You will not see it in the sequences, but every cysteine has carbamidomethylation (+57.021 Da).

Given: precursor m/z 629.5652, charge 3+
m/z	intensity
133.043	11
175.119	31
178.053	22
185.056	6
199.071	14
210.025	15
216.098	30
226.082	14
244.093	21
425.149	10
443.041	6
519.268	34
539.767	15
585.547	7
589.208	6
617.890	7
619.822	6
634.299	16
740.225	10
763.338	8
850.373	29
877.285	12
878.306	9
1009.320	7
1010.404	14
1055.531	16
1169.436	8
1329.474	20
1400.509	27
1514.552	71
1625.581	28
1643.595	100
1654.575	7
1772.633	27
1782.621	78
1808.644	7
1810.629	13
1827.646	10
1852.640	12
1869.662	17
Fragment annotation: none made
Putative IDs: not identified

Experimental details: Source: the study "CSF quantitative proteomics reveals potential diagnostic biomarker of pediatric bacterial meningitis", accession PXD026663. Sample: Homo sapiens. Recorded for this sample: material: cerebrospinal fluid. Enzyme used for proteolysis: trypsin. Measurements were performed with Q Exactive as the instrument. The software merged each recognised isotope cluster into one peak at charge 1.